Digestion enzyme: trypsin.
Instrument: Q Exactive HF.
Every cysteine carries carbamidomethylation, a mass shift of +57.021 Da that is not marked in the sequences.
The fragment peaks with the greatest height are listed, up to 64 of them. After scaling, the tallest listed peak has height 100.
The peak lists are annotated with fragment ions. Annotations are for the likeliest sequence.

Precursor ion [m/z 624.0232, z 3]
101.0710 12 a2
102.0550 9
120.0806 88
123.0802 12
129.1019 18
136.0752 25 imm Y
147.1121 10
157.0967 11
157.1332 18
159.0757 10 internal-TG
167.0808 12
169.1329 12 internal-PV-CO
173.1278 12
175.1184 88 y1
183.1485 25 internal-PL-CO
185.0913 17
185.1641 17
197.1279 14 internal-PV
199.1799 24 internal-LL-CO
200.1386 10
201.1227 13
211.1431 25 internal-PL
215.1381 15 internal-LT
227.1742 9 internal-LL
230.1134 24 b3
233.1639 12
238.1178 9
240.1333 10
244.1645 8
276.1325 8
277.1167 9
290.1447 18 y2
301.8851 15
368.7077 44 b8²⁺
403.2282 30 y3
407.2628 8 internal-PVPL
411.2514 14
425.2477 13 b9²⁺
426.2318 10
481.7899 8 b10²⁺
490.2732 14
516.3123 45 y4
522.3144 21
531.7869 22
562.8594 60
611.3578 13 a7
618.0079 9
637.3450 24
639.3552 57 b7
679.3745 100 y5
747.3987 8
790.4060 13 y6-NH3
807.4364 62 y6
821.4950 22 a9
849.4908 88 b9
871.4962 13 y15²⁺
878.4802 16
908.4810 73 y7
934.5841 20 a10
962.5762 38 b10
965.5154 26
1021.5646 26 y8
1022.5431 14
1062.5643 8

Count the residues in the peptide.
Its length is 17 residues.

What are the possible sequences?
1) GATGRPVPLLTQYLLDR (confidence 99%)

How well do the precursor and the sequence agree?
That is an error of +0.3 ppm, since the calculated m/z is 624.0230.